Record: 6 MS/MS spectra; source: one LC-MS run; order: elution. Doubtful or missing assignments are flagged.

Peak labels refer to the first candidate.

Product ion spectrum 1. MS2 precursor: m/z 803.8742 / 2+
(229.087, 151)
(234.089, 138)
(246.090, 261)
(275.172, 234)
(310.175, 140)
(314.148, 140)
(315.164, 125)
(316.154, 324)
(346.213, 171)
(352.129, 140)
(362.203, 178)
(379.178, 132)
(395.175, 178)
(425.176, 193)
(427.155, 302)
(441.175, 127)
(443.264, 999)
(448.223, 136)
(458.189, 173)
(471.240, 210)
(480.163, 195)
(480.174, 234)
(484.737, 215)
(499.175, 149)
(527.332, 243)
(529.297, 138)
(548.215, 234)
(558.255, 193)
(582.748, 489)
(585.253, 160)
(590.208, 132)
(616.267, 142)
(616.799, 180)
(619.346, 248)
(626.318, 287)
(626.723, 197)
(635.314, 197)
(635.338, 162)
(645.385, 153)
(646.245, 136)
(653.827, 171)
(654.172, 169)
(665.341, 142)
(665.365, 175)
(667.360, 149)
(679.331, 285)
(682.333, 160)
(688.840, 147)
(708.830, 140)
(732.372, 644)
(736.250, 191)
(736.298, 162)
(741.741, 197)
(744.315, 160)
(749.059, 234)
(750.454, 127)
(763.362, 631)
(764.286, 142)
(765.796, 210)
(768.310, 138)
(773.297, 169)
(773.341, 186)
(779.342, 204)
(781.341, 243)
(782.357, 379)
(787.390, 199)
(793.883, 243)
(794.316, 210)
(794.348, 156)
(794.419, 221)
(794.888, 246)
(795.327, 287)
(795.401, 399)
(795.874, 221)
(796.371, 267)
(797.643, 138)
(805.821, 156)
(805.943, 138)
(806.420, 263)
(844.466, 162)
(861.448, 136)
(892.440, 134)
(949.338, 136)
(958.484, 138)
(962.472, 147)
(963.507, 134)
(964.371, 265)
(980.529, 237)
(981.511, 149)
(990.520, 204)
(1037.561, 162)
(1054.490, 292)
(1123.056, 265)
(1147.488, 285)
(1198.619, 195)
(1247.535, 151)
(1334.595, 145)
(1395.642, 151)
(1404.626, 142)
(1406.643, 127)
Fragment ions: y3 +AGK 275.172, y4 +A 346.213, y5 +P 443.264, y10 980.529, y12 +AF 1198.619, y13^2+ +A 635.338, y15^2+ +GH 732.372, b5 480.163, b7 +FH 764.286, b9 +AE 964.371, b11^2+ +SI 582.748, y10-NH3 963.507, y13-H2O^2+ 626.318, a7 736.298
Top candidate: C(pyrocam)GHAAFHAESIPAAGK
Est. probability: 90%
Other candidates: nothing close
Modified residues: cyclised carbamidomethylation on C1 | Bonds covered: 10 of 15

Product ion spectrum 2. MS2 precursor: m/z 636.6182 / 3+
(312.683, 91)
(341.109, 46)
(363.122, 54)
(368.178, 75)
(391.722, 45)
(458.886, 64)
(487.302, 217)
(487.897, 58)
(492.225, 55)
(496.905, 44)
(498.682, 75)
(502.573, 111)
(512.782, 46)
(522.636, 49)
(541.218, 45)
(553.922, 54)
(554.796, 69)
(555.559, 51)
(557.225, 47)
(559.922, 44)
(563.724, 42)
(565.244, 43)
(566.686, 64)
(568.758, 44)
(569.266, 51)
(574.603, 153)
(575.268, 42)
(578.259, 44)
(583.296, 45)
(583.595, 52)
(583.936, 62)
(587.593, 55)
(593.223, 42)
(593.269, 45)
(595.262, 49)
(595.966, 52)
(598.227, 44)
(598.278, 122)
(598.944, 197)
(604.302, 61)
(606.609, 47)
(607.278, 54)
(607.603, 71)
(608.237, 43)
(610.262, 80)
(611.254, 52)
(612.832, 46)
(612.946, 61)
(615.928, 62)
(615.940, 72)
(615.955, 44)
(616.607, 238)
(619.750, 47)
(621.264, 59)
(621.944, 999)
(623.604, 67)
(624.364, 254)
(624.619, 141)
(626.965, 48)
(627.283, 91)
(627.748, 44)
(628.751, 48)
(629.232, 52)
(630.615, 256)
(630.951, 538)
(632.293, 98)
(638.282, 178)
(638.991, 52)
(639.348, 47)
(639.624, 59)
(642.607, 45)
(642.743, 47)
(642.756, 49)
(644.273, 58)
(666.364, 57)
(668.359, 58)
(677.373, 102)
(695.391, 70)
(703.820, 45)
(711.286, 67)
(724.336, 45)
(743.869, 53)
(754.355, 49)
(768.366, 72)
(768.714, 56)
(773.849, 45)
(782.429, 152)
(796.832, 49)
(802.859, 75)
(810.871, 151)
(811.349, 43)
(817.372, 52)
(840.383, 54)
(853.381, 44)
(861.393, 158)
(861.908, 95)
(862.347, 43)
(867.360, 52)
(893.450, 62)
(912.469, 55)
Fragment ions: y4 487.302, y5 +H 624.364, y5^2+ 312.683, y6 +A 695.391, y7 +S 782.429, y7^2+ 391.722, y9^2+ +IE 512.782, y11^2+ +VT 612.832, y14^2+ +D(ca)DQ 810.871, y15^2+ +T 861.393, y15^3+ 574.603, y16^3+ +A 598.278, b13^2+ 711.286, b16^2+ +AIQ 867.360, y8-H2O 893.450, y10-NH3^2+ 554.796, y12-NH3^2+ 668.359, precursor-H2O^3+ 630.615, precursor-NH3^3+ 630.951
Top candidate: DATDDQVTIESAHAIQR with a calcium ion in place of two protons (+37.947 Da) (unlocalised)
Est. probability: 90%
Other candidates: nothing close

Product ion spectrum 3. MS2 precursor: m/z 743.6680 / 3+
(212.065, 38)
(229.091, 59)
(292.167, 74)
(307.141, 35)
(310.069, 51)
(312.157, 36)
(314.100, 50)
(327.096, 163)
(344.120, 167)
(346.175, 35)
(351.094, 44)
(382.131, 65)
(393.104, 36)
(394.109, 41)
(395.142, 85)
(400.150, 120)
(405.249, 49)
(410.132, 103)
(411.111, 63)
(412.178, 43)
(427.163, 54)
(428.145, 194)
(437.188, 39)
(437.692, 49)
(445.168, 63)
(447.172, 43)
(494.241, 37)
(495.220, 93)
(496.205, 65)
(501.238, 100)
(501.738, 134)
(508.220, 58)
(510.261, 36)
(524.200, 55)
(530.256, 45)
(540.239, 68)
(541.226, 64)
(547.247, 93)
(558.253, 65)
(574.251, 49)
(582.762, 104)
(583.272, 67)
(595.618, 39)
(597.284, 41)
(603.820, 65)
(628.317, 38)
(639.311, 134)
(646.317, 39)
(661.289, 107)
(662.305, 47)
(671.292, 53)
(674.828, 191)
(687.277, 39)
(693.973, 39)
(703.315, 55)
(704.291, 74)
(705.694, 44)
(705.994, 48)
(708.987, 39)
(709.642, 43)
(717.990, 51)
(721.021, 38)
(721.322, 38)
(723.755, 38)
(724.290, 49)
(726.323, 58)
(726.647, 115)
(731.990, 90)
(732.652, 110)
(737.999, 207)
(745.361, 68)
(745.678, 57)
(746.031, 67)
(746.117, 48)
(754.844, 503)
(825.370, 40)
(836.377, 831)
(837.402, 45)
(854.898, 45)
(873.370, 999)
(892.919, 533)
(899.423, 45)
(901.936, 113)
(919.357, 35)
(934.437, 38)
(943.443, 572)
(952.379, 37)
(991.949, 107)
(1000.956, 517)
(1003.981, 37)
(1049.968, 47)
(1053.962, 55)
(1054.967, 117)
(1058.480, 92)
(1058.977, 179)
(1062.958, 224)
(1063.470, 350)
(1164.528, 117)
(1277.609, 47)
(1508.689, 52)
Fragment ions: nothing assigned
Top candidate: no peptide assigned

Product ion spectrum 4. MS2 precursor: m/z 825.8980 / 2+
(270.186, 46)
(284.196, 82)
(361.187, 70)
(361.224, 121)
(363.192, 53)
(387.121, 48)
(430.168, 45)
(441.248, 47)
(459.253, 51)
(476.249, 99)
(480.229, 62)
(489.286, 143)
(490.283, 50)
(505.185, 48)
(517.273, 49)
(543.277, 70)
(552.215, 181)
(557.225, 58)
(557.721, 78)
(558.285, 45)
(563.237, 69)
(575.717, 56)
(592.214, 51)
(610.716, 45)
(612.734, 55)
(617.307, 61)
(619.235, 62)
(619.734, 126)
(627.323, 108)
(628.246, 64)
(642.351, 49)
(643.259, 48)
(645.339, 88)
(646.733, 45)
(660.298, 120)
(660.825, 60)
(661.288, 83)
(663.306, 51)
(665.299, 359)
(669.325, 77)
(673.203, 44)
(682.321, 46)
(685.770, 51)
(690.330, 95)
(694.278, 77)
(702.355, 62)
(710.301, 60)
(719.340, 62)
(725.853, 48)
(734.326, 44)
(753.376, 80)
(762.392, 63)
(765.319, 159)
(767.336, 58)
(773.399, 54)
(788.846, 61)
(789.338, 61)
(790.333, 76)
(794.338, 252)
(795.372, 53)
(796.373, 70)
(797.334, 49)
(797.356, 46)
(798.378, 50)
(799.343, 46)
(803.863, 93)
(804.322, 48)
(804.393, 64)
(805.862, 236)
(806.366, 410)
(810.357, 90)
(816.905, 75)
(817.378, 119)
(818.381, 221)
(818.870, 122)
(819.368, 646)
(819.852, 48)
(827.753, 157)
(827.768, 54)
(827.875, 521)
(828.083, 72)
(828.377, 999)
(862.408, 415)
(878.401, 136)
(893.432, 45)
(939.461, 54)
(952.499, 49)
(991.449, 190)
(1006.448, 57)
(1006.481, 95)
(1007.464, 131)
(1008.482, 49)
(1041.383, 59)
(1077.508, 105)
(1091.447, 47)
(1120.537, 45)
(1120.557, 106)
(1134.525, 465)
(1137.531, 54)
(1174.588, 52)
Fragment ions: nothing assigned
Top candidate: no peptide assigned

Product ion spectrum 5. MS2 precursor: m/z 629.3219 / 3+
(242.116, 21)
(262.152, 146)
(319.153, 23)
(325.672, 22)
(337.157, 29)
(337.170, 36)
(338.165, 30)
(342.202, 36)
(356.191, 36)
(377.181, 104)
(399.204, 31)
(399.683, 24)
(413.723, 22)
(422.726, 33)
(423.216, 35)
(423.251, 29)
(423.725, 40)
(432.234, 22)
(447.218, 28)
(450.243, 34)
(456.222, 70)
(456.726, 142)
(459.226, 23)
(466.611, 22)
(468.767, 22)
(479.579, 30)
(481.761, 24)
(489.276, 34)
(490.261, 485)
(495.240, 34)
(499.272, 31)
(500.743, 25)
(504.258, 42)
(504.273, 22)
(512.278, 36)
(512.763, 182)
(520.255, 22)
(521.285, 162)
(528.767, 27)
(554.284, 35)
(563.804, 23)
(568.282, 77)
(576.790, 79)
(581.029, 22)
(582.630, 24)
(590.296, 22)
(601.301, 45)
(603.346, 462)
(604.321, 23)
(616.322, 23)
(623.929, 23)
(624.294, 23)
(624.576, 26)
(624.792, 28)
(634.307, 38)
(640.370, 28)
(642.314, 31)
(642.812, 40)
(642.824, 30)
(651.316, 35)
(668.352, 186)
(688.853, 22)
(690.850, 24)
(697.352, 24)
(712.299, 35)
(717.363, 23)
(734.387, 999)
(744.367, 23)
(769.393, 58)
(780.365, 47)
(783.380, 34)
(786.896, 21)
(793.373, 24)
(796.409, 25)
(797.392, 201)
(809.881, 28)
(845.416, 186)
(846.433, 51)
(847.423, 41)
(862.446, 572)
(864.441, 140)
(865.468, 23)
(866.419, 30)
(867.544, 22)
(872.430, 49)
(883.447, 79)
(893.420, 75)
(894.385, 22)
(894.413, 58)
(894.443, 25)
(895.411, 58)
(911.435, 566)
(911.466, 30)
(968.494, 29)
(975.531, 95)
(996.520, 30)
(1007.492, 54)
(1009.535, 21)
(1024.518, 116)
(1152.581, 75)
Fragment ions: nothing assigned
Top candidate: no peptide assigned

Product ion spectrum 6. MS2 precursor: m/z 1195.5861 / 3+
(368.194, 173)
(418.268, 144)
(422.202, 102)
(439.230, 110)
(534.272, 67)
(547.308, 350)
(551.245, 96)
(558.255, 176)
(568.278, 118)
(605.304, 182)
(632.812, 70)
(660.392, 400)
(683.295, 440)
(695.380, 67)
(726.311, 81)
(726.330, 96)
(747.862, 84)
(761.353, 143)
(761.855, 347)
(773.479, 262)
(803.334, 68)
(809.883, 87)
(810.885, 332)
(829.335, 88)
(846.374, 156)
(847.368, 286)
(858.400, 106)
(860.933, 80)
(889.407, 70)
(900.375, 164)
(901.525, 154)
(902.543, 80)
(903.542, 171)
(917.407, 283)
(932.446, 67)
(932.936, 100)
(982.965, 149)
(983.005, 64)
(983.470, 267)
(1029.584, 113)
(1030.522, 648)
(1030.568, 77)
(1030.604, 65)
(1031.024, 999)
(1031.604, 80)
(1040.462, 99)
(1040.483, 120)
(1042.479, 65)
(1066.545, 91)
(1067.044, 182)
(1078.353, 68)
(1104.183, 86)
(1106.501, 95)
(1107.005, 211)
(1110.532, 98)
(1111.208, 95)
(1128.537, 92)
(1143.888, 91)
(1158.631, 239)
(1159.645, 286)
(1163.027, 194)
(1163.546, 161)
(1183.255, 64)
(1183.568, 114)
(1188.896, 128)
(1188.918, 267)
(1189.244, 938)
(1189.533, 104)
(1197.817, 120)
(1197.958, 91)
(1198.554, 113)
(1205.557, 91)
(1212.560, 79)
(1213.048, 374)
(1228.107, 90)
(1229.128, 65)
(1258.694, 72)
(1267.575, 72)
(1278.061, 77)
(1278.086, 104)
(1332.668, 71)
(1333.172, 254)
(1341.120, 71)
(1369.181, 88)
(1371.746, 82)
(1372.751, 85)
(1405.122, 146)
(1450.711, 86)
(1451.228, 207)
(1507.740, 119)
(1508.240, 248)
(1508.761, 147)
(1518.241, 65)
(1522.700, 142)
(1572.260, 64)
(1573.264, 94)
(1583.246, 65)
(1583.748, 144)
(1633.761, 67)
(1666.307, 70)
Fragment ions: y4 418.268, y5 +E 547.308, y6 +L 660.392, y7 +I 773.479, y8 +Q 901.525, y9 +Q 1029.584, y10 +E 1158.631, y12 +NV 1371.746, y18^2+ 1030.522, y30^3+ 1110.532, b4 368.194, b5 +A 439.230, b18^2+ 932.936, b19^2+ +T 983.470, b21^2+ +DM 1106.501, b23^2+ +NV 1213.048, b29^2+ 1583.246, b30^2+ +T 1633.761, b5-NH3 422.202, precursor-H2O^3+ 1188.896, precursor-NH3^3+ 1189.244, int. PPFTD 558.255, y18^2+ isotope 1031.024, b21^2+ isotope 1107.005, y10 isotope 1159.645, y12 isotope 1372.751, b29^2+ isotope 1583.748
Top candidate: GPVNADDYAPIH(ox)ADAPPFTDMNVEQQILETGIK via the M+2 peak
Est. probability: 40%
Other candidates: GPVNADDYAP(ox)IHADAPPFTDMNVEQQILETGIK via the M+2 peak (40%); other (20%)

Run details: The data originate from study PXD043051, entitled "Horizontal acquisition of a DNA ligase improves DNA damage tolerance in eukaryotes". The sample comes from Adineta vaga. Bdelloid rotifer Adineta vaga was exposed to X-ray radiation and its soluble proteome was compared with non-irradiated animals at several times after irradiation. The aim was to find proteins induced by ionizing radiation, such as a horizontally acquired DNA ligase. The sample: material: whole animal soluble protein extract. For digestion, trypsin was used. The instrument was timsTOF Pro.